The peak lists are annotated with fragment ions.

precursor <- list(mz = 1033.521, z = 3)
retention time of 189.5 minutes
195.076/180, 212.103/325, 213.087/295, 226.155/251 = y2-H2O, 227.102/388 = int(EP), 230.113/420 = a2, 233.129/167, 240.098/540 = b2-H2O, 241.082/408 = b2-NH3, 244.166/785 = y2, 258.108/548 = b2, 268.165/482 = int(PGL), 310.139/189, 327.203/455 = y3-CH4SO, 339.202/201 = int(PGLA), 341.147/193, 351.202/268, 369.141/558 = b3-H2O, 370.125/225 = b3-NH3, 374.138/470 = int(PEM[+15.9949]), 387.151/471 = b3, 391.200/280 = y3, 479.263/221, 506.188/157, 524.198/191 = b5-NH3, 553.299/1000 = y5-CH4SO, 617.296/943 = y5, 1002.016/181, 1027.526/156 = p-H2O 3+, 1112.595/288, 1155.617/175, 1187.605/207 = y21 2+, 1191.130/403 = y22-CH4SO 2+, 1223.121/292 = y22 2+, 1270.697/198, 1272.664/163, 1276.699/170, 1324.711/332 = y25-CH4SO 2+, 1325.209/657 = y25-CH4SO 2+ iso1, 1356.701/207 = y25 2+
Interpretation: QEEPGLASALTDLLAGRFPESWLPEM[+15.9949]PK [90%]
Molecular formula: C139H216N34O44S; Theoretical neutral mass: 3097.5430 Da; Bond coverage: 7 of 27; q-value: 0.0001; Protein match: Transketolase (tkt, Q8KBB9); Residues: 339-366; Precursor neutral mass: 3097.541 Da

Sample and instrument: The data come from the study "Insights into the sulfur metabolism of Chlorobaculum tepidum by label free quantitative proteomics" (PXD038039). The analysed material came from Chlorobaculum tepidum TLS. Enzyme used for proteolysis: trypsin. Frag. method: HCD.